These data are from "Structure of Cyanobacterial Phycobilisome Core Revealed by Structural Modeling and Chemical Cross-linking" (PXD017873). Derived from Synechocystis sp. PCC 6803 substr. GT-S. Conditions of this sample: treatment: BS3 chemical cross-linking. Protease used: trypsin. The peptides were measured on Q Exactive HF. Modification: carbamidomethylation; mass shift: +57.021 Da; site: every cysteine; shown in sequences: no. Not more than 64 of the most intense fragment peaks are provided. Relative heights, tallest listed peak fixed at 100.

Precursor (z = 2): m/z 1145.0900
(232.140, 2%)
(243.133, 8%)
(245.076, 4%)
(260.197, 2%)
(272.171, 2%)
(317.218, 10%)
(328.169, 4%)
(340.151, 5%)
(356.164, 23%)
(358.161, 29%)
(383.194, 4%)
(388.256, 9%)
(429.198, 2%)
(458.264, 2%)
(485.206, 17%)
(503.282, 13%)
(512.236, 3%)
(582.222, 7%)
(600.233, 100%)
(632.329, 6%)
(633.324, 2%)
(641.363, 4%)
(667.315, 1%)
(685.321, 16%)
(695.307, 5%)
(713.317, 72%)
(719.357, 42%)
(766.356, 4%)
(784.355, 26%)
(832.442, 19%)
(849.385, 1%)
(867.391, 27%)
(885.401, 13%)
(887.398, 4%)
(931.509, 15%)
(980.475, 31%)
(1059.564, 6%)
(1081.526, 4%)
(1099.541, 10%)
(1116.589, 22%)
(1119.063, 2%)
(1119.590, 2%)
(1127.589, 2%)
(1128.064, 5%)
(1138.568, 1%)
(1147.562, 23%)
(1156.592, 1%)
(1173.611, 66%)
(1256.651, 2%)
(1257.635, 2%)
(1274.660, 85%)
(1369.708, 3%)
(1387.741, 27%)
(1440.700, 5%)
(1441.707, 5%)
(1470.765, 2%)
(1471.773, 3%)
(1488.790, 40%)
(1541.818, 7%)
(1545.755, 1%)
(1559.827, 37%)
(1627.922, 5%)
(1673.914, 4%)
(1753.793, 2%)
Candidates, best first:
#1 QMLEDIATLTGGQVISEDAGLK	almost certain, 99%
Mods: none
Formula: C97H165N25O36S
Calculated monoisotopic mass: 2288.1570 Da
Precursor mass error: +3.7 ppm
Cleavages seen: 15 of 21
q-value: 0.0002
Taxon: Synechocystis sp.
Stretches of unproven order: Q1-I6, L21-K22
Assigned peaks:
(232.140, 2%) = ?
(243.133, 8%) = int. LE
(245.076, 4%) = int. ED
(260.197, 2%) = y2
(272.171, 2%) = ?
(317.218, 10%) = y3
(328.169, 4%) = ?
(340.151, 5%) = int. LED-H2O
(356.164, 23%) = b3-NH3
(358.161, 29%) = int. LED
(383.194, 4%) = ?
(388.256, 9%) = y4
(429.198, 2%) = int. EDIA
(458.264, 2%) = ?
(485.206, 17%) = b4-NH3
(503.282, 13%) = y5
(512.236, 3%) = ?
(582.222, 7%) = ?
(600.233, 100%) = b5-NH3
(632.329, 6%) = y6
(633.324, 2%) = ?
(641.363, 4%) = ?
(667.315, 1%) = ?
(685.321, 16%) = ?
(695.307, 5%) = ?
(713.317, 72%) = b6-NH3
(719.357, 42%) = y7
(766.356, 4%) = ?
(784.355, 26%) = b7-NH3
(832.442, 19%) = y8
(849.385, 1%) = ?
(867.391, 27%) = ?
(885.401, 13%) = b8-NH3
(887.398, 4%) = ?
(931.509, 15%) = y9
(980.475, 31%) = ?
(1059.564, 6%) = y10
(1081.526, 4%) = ?
(1099.541, 10%) = b10-NH3
(1116.589, 22%) = y11
(1119.063, 2%) = ?
(1119.590, 2%) = ?
(1127.589, 2%) = ?
(1128.064, 5%) = ?
(1138.568, 1%) = ?
(1147.562, 23%) = ?
(1156.592, 1%) = y12-NH3
(1173.611, 66%) = y12
(1256.651, 2%) = y13-H2O
(1257.635, 2%) = y13-NH3
(1274.660, 85%) = y13
(1369.708, 3%) = ?
(1387.741, 27%) = y14
(1440.700, 5%) = b14-NH3
(1441.707, 5%) = b14-NH3+i
(1470.765, 2%) = ?
(1471.773, 3%) = y15-NH3
(1488.790, 40%) = y15
(1541.818, 7%) = y16-H2O
(1545.755, 1%) = ?
(1559.827, 37%) = y16
(1627.922, 5%) = ?
(1673.914, 4%) = ?
(1753.793, 2%) = ?